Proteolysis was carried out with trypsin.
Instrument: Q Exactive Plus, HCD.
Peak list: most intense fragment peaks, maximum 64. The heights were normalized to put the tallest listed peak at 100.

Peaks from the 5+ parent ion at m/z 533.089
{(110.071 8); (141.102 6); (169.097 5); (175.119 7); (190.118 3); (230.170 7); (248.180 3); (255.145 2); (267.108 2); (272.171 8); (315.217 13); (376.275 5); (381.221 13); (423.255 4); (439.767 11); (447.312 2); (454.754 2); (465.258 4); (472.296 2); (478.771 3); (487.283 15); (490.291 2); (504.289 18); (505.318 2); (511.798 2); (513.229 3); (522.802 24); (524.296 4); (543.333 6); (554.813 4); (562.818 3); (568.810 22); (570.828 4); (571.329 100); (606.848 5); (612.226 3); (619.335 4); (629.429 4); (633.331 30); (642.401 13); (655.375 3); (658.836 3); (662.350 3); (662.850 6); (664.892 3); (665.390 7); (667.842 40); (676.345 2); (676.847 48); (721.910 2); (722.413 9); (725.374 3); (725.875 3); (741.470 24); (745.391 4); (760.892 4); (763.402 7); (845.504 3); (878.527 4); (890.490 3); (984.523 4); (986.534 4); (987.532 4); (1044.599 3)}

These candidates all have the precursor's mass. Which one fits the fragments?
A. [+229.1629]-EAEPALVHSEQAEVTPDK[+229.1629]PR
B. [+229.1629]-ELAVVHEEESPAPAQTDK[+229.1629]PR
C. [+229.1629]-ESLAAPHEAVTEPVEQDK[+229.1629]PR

B fits best. Ion matches (b and y): 4 for A, 25 for B and 4 for C.

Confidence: 0.99
Ions assigned:
y8++: 571.329
b10++: 676.847
b10-H2O++: 667.842
b9++: 633.331
y7++: 522.802
b5+: 741.470
b8++: 568.810
b7++: 504.289
y6++: 487.283
y8+++: 381.221
b4+: 642.401
y3++: 315.217
b6++: 439.767
Imm-H: 110.071
y2+: 272.171
tag ion: 230.170
y1+: 175.119
internal PA-CO: 141.102
b3+: 543.333
y9++: 606.848
internal PA: 169.097
b12++: 760.892
y5++: 423.255
b6+: 878.527
y3+: 629.429
b11++ M+1: 725.875
y6-NH3++: 478.771
b11++: 725.374
y8-NH3++: 562.818
y5+: 845.504
y10++: 655.375
y7+: 1044.599
internal PAQTD: 513.229
b2+: 472.296
y2-NH3+: 255.145
internal HE: 267.108